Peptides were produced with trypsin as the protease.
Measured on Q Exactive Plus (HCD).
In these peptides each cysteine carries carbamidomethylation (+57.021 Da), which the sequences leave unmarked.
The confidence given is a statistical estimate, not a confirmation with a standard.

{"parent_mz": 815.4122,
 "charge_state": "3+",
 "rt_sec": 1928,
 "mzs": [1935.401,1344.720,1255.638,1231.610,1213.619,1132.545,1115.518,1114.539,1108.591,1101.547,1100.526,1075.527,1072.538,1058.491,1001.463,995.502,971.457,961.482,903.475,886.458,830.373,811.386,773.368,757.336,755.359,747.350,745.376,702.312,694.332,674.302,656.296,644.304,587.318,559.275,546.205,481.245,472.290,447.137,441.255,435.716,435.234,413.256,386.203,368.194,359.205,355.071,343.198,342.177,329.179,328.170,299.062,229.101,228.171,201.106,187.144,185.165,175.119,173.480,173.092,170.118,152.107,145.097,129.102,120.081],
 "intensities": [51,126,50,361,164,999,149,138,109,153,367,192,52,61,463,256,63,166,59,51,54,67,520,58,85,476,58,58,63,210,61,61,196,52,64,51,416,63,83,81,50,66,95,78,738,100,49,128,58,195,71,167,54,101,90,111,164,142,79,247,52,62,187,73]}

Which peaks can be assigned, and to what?
175.119 y1; 201.106 int. PM-CO; 228.171 b2; 229.101 int. PM; 328.170 int. VPM; 342.177 y3-NH3; 343.198 b3; 359.205 y3; 386.203 int. GNK[hydroxyisobutyryl]; 435.716 b8 2+; 441.255 int. PMVL; 447.137 int. DSED; 472.290 y4; 481.245 y7 2+; 559.275 b5; 587.318 y5; 656.296 b6-H2O; 674.302 b6; 745.376 a7; 747.350 y6; 755.359 b7-H2O; 773.368 b7; 961.482 y7; 1001.463 b9; 1058.491 y8-NH3; 1072.538 a10; 1075.527 y8; 1100.526 b10; 1114.539 y9-H2O; 1115.518 y9-NH3; 1132.545 y9; 1213.619 b11; 1231.610 y10

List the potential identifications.
1) VKDSEDVPMVLVGNK[hydroxyisobutyryl]CDLPSR, 90%